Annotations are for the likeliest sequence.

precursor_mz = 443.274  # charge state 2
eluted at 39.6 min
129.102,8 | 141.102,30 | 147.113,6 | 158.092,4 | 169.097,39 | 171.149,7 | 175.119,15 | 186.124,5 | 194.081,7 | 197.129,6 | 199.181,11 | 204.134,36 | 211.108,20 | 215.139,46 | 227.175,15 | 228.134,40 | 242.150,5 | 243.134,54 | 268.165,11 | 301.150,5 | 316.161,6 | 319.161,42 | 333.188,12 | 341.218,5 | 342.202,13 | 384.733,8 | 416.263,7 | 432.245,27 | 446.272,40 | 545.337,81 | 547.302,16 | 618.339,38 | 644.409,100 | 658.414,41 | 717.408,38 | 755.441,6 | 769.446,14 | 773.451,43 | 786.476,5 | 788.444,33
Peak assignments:
147.113,y1
204.134,y2
319.161,y3
432.245,y4
658.414,y6
786.476,y7
228.134,b2
341.218,b3
129.102,y1-H2O
186.124,y2-H2O
301.150,y3-H2O
769.446,y7-NH3
384.733,y7-H2O 2+
211.108,b2-NH3
342.202,internal LID
Proposed sequence: VQILIDGK
Confidence: low
Also possible: VQIIIDGK (low)
Mass alone cannot separate the I and L versions.
Measured neutral mass: 884.533 Da

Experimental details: Species: Moorella thermoacetica ATCC 39073. The peptides result from digestion with trypsin. Instrument used: Orbitrap Fusion Lumos. Fragmentation used: HCD.